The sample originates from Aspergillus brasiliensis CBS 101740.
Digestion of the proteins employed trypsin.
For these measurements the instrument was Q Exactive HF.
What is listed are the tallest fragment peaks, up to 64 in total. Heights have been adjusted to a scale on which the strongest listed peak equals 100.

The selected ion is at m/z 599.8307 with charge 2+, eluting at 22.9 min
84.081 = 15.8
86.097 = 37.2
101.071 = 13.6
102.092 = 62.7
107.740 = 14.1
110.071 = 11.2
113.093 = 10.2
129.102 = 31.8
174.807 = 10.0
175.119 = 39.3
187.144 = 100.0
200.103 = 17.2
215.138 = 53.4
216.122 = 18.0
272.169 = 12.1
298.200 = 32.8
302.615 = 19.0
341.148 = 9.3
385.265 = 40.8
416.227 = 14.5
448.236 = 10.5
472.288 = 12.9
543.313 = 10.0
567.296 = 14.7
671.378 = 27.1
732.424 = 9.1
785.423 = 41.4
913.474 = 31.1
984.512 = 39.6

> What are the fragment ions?
* 86.097 = immonium L/I
* 101.071 = immonium Q
* 175.119 = y1
* 187.144 = a2
* 200.103 = internal-AQ
* 215.138 = b2
* 448.236 = y9-H2O++
* 472.288 = y4
* 671.378 = y7
* 785.423 = y8
* 913.474 = y9
* 984.512 = y10

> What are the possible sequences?
TLAQNAGASPIR
Conf.: 0.99

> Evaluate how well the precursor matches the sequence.
The theoretical m/z is 599.8306, which gives an error of +0.2 ppm.

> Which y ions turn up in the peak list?
y1, y4, y7, y8, y9 and y10.

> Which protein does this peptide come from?
T-complex protein 1 subunit gamma (ASPBRDRAFT_192115, A0A1L9UWE8), residues 450 to 461.